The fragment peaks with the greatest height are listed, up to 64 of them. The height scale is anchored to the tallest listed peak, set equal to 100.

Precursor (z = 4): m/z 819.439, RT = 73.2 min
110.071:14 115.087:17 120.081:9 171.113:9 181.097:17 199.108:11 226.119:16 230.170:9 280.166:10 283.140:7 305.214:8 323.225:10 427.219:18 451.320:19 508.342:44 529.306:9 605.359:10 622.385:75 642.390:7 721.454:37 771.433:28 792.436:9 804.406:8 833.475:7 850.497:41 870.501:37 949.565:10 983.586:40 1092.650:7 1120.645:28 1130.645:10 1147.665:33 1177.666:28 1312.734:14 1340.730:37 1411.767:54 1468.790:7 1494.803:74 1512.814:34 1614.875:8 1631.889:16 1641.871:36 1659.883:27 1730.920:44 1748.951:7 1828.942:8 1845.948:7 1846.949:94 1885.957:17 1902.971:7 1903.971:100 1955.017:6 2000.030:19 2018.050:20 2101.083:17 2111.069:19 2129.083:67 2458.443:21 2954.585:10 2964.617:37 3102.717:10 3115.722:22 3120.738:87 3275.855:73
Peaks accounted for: 451.320 [y1]; 508.342 [y2]; 622.385 [y3]; 721.454 [y4]; 850.497 [y5]; 949.565 [y6]; 1147.665 [y8]; 529.306 [b2]; 642.390 [b3]; 771.433 [b4]; 870.501 [b5]; 983.586 [b6]; 1120.645 [b7]; 1177.666 [b8]; 1340.730 [b9]; 1411.767 [b10]; 1512.814 [b11]; 1659.883 [b12]; 1730.920 [b13]; 1845.948 [b14]; 1902.971 [b15]; 2000.030 [b16]; 605.359 [y3-17]; 833.475 [y5-17]; 1130.645 [y8-17]; 1846.949 [y15-17]; 1494.803 [b11-18]; 1641.871 [b12-18]; 2111.069 [b17-17]; 1092.650 [a7]; 1312.734 [a9]; 1631.889 [a12]; 171.113 [internal PT-28]; 181.097 [internal PT-18]; 199.108 [internal PT]; 226.119 [internal PQ]; 283.140 [internal GPQ]; 427.219 [internal PTVE]; 110.071 [immonium H]; 120.081 [immonium F]; 305.214 [whole tag]
Suggested sequence: [+304.2071]-SHIEVIHGYATFADGPQPTVEVNGK[+304.2071] (99%)
Chemical formula: C135[13C]14H230N34[15N]4O44
Calculated mass: 3273.7279 Da
Intensity explained: 64%
Backbone bonds with an ion: 22 of 24
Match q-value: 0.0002
Source protein: Glutathione reductase (Gsr, A0A8I6A0A3)

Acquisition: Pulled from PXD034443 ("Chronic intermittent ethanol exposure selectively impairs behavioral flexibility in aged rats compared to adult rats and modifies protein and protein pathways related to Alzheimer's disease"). The sample was taken from Rattus norvegicus. Sample details: material: hippocampus; time: young adult (8 weeks old at start); tmt mix: ethanol gavage and water gavage rats; fraction: 1. Digest: trypsin. MS/MS acquired on Q Exactive HF.